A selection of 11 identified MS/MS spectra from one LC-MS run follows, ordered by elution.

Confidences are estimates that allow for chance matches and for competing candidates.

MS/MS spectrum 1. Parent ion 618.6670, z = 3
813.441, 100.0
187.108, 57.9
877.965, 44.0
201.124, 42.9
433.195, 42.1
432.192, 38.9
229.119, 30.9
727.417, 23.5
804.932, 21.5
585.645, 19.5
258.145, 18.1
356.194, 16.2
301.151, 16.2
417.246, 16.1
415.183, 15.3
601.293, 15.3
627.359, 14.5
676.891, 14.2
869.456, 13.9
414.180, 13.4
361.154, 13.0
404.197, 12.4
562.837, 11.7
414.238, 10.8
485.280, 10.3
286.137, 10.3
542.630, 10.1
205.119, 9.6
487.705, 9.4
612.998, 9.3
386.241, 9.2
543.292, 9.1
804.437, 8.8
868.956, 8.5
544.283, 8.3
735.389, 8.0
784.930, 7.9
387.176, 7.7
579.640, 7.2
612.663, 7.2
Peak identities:
201.12,a2
229.12,b2
258.15,a3
286.14,b3
542.63,y15+++
562.84,y10++
585.65,y16+++
612.66,precursor-H2O+++
613.00,precursor-H2O+++ iso1
627.36,y11++
676.89,y12++
727.42,y13++
784.93,y14++
804.44,y15-H2O++
804.93,y15-NH3++
813.44,y15++
868.96,y16-H2O++
869.46,y16-NH3++
877.97,y16++
First choice: VEGDTVETRPIAGTRPR - fairly confident, 90%

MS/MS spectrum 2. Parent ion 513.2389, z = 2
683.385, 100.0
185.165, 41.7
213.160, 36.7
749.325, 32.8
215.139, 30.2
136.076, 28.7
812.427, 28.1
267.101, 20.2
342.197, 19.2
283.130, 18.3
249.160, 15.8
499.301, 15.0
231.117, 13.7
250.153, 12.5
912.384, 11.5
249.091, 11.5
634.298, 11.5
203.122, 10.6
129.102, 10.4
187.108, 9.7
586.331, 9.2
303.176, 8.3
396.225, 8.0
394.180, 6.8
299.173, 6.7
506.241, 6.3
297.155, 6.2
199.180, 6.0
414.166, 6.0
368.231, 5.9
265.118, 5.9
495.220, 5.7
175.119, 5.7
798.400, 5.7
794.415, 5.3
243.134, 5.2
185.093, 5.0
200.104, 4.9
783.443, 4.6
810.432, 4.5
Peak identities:
136.08,imm(Y)
175.12,y1
249.16,a2
506.24,y4
634.30,y5
749.33,y6
912.38,y7
First choice: LYDQAMER - confident, 99%

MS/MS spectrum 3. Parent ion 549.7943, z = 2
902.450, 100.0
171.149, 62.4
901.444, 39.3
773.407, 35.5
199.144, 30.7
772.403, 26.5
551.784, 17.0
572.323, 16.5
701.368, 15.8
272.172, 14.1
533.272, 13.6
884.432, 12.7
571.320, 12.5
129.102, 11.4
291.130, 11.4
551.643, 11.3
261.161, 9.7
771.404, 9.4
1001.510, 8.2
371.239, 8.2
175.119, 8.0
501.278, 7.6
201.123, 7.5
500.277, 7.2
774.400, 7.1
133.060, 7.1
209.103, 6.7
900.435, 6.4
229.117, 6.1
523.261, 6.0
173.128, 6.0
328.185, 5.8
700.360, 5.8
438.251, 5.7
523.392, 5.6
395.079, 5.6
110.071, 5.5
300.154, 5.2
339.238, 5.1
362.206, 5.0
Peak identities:
171.15,a2
175.12,y1
199.14,b2
272.17,y2
300.15,int. VEA
328.19,b3
371.24,y3
500.28,y4
571.32,y5
700.36,y6
771.40,y7
900.44,y8
First choice: VVEAEAEVPR - confident, 99%

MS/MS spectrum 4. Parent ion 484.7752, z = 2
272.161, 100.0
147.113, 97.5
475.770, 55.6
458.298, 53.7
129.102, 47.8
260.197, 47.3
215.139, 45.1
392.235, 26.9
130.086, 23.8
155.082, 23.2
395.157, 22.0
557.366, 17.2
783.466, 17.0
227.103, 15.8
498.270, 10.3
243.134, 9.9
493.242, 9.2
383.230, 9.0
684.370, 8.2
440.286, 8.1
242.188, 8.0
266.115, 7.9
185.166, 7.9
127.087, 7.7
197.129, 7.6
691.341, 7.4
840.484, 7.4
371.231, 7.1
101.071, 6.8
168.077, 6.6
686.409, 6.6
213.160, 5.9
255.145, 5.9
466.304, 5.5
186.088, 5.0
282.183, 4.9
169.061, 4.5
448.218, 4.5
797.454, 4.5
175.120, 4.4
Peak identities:
101.07,a1
127.09,int. GP-CO
129.10,y1-H2O
130.09,y1-NH3
147.11,y1
155.08,int. GP
168.08,b2-H2O
169.06,b2-NH3
186.09,b2
197.13,int. VP
215.14,int. TL
227.10,int. PE
242.19,y2-H2O
255.15,a3
260.20,y2
266.12,b3-NH3
383.23,y7-H2O++
392.24,y7++
395.16,b4-NH3
440.29,y4-H2O
458.30,y4
475.77,precursor-H2O++
493.24,b5-H2O
557.37,y5
686.41,y6
691.34,b7-H2O
783.47,y7
840.48,y8
First choice: QGPEVPTLK - confident, 99%

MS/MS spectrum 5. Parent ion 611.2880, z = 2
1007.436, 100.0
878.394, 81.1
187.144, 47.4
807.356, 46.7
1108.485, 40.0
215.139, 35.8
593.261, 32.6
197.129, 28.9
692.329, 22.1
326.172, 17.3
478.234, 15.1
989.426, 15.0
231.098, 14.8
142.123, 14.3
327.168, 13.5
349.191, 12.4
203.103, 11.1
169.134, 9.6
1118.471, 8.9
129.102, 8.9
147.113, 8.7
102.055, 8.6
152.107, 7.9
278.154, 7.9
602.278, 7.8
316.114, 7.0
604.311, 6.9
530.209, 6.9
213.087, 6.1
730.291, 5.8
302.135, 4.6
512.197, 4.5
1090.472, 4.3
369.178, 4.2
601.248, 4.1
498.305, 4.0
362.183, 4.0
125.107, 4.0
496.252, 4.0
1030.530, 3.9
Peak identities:
102.06,imm(E)
129.10,y1-H2O
147.11,y1
187.14,a2
197.13,b2-H2O
203.10,int. TE-CO
213.09,int. TE-H2O
215.14,b2
231.10,int. TE
278.15,y2
302.14,int. TEA
316.11,int. EAD
326.17,b3-H2O
349.19,y3
478.23,y4
593.26,y5
602.28,precursor-H2O++
692.33,y6
807.36,y7
878.39,y8
989.43,y9-H2O
1007.44,y9
1090.47,y10-H2O
1108.49,y10
First choice: LTEADVDEAMK - confident, 99%

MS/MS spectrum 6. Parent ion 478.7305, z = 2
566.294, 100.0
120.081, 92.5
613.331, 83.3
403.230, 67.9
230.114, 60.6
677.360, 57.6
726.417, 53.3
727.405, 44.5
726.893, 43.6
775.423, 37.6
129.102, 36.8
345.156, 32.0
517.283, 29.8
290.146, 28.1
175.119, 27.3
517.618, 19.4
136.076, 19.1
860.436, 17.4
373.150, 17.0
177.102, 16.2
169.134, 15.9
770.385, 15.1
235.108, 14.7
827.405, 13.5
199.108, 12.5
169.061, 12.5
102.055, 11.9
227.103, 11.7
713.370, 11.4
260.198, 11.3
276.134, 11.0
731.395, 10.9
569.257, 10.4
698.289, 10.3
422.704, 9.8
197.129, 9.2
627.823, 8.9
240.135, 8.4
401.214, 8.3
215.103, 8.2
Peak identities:
102.06,a1
120.08,imm(F)
136.08,imm(Y)
169.06,b2-H2O
175.12,y1
290.15,y2
373.15,b4-H2O
403.23,y3
566.29,y4
770.39,y6
827.41,y7
First choice: EGGFYLDR - confident, 99%

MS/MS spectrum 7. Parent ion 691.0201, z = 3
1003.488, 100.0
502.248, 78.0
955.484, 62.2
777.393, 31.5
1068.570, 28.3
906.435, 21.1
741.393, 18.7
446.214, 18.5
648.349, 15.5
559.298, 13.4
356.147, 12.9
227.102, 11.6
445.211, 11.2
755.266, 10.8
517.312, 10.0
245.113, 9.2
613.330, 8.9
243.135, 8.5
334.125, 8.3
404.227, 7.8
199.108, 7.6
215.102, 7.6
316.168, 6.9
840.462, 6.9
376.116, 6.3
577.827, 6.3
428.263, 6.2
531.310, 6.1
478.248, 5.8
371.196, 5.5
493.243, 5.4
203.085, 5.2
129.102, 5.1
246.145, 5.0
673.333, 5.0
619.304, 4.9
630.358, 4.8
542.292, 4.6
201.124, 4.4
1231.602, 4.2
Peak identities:
199.11,int. PE-CO
215.10,int. VD
227.10,int. PE
316.17,y5-NH3++
356.15,int. PEE
371.20,b7++
404.23,y3
445.21,y7-NH3++
478.25,b9++
493.24,y8-H2O++
502.25,y8++
517.31,y4
542.29,b5
613.33,b6
648.35,y5
741.39,b7
777.39,y6
840.46,b8
906.44,y7
955.48,b9
1003.49,y8
1068.57,b10
1231.60,y10
First choice: KAVENAQVDIPEEMIQTR - confident, 99%

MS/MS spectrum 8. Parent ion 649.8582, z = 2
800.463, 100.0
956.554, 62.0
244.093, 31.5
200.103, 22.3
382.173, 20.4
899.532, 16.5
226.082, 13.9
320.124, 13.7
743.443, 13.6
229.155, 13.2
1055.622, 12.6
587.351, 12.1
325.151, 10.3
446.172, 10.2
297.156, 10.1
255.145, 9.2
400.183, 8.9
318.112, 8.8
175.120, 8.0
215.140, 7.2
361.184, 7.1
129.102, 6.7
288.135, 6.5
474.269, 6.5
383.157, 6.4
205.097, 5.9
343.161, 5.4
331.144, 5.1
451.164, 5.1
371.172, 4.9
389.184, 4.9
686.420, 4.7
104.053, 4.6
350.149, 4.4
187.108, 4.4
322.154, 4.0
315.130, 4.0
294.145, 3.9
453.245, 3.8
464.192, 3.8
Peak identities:
175.12,y1
226.08,b2-H2O
244.09,b2
325.15,b3-H2O
343.16,b3
361.18,y3
382.17,b4-H2O
383.16,b4-NH3
400.18,b4
474.27,y4
587.35,y5
686.42,y6
743.44,y7
800.46,y8
899.53,y9
956.55,y10
1055.62,y11
First choice: ENVGVGGVLLADR - confident, 99%

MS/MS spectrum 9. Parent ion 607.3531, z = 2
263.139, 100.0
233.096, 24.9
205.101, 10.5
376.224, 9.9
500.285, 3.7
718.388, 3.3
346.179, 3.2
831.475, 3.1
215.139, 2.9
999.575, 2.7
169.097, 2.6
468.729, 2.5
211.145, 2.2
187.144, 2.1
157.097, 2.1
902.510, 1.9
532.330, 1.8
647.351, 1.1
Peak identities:
187.14,a2
215.14,b2
500.29,y9++
532.33,y4
647.35,y5
718.39,y6
831.48,y7
902.51,y8
First choice: TLPAIADIPFR - fairly confident, 90%

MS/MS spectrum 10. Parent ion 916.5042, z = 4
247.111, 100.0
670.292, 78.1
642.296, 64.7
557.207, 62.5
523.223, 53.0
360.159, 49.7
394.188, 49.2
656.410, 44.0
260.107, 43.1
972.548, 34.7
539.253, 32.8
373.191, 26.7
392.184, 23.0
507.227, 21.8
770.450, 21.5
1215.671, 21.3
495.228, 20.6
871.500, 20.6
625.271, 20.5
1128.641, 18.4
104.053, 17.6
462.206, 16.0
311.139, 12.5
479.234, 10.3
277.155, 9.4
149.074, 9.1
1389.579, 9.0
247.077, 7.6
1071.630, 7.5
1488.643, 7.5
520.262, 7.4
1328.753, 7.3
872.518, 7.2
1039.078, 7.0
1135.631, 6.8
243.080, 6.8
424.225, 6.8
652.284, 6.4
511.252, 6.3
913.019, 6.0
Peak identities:
104.05,imm(M)
243.08,b2-NH3
260.11,b2
373.19,b3
520.26,b4
656.41,y6
770.45,y7
871.50,y8
972.55,y9
1128.64,y11
1215.67,y12
1328.75,y13
First choice: MQLFLDTANVEEIKKAYALGVISGVTTNPSLIAR - fairly confident, 90%

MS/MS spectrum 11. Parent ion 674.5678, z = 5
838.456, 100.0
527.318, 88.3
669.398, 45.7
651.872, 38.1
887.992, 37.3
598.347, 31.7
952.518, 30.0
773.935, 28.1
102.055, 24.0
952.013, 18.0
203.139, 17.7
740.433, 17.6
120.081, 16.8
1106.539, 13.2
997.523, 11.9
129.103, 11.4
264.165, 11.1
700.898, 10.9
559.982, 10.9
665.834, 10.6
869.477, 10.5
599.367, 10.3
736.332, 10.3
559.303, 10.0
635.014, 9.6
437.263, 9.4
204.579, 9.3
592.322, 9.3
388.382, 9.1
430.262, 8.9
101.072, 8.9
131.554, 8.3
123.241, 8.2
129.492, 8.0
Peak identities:
101.07,imm(Q)
102.06,imm(E)
120.08,imm(F)
129.10,y1-H2O
264.17,y5++
430.26,y4
527.32,y5
559.30,b14+++
592.32,b15+++
598.35,y6
635.01,b16+++
651.87,b11++
669.40,y7
740.43,y8
773.94,b13++
838.46,b14++
869.48,y9
887.99,b15++
952.01,b16++
952.52,b16++ iso1
997.52,y10
First choice: MRKFKVLVNGEPFEVQVQEIQEAAAPPSVK - fairly confident, 90%

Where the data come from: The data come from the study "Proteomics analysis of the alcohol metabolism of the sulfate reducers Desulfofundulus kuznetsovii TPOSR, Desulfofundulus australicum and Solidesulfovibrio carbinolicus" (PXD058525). Sample conditions: organism: Desulfofundulus kuznetsovii; strain: TPOSR; material: cells; genotype: wild type; treatment: electron donor: lactate (control); dose: 20 mM; time: mid-exponential phase; setting: 55 °C. Protein digestion was performed with trypsin. Data were collected with HCD fragmentation on Orbitrap Exploris 480.